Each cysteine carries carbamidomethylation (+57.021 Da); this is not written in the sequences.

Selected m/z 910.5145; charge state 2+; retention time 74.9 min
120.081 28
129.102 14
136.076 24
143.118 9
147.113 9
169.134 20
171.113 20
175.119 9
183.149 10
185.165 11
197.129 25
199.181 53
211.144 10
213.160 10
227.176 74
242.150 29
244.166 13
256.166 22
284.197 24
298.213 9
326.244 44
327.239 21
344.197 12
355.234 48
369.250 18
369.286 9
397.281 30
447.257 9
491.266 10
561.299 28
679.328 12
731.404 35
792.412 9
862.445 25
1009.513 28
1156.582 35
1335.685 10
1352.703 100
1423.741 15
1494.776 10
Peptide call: IIVAAPVFFMGINAQTK (99%)
Modified residues: none | Elemental formula: C86H138N20O21S | Matched intensity: 84% | Backbone bonds with an ion: 11 of 16 | Observed mass: 1819.014 Da | Residues the ladder does not order: P6-V7, G11-I12, A14-T16
Fragment annotation:
1352.703,y12
227.176,b2
199.181,a2
355.234,int(IVAA)
326.244,b3
731.404,y7
1156.582,y10
397.281,b4
242.150,int(VAA)
561.299,y5
120.081,immonium F
1009.513,y9
197.129,int(PV)
862.445,y8
284.197,int(IVA)
171.113,int(VA)
169.134,int(PV-CO)
1423.741,y13
129.102,y1-H2O
344.197,int(PVF)
679.328,int(PVFFMG)
185.165,int(IV-CO)
1335.685,y12-NH3
1494.776,y14
213.160,int(IV)
491.266,int(PVFF)
447.257,y4
147.113,y1
143.118,int(VA-CO)
369.286,a4

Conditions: Digest: trypsin. Fragmentation was carried out by HCD, with Orbitrap Exploris 480 as the instrument.